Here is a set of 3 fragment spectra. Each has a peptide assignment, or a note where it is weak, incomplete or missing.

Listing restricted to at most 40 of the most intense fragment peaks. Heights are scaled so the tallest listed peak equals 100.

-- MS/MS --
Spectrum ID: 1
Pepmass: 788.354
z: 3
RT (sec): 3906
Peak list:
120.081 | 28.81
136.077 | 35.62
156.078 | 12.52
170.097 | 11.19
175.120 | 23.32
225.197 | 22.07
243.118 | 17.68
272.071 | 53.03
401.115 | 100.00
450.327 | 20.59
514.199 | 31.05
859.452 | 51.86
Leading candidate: C[Pyro-carbamidomethyl]QEILSVDC[Carbamidomethyl]STNNPSQMQLR 0.40
Annotation: y1 at 175.12, y7 at 859.45, b2 at 272.07, b3 at 401.12, b4 at 514.20

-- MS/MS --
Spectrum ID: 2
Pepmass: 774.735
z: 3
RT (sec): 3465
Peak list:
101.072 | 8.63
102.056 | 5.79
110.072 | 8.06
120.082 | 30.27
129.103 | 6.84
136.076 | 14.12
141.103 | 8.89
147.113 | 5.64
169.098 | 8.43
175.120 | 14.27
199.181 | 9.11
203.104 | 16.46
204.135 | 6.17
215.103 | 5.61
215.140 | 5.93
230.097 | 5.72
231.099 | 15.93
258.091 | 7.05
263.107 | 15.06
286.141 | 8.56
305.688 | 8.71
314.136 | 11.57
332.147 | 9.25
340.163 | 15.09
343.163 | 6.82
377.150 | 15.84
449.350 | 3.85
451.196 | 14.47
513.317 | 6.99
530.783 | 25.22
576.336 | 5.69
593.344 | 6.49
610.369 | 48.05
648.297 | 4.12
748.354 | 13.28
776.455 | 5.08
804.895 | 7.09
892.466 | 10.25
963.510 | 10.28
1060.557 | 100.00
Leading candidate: TETITGFQVDAVPAN[Ammonia-loss]GQPPIQR 0.25; alternatively TETITGFQVDAVPANGQ[Ammonia-loss]PPIQR 0.10
The site of the modification is ambiguous.
Annotation (first sequence): y1 at 175.12, y4 at 513.32, y5 at 610.37, y5++ at 305.69, y8 at 892.47, y9 at 963.51, y10 at 1060.56, y10++ at 530.78, b2 at 231.10, b3 at 332.15, y5-NH3 at 593.34, b3-H2O at 314.14, a2 at 203.10, internal PA-CO at 141.10, internal PA at 169.10, internal VD at 215.10, internal TI at 215.14, internal VDA at 286.14, internal QVD at 343.16, internal PAN[Ammonia-loss]GQ at 451.20, immonium Q at 101.07, immonium E at 102.06, immonium F at 120.08

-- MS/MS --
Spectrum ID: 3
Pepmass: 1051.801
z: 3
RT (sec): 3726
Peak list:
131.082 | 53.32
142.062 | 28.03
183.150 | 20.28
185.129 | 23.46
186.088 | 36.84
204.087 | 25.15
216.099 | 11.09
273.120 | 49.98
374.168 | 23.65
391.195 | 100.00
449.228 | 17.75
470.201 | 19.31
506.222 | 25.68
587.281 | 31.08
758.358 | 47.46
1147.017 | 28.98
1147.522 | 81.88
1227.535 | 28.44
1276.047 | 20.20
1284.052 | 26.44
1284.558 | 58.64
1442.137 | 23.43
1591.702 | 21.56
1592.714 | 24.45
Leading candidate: [Carbamidomethyl]-TNTNVNC[Carbamidomethyl]PIEC[Carbamidomethyl]FMPLDVQADRDDSRE 0.40
Annotation: y3 at 391.20, y4 at 506.22, y13++ at 758.36, y19++ at 1147.02, y21++ at 1284.05, b2 at 273.12, b3 at 374.17, b5 at 587.28, b4-H2O at 470.20, a1 at 131.08, internal NT at 216.10, y21++ M+1 at 1284.56

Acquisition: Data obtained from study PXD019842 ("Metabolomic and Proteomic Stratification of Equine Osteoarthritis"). This one is from Equus caballus. The peptides come from proteins digested with trypsin. For these measurements the instrument was Q Exactive.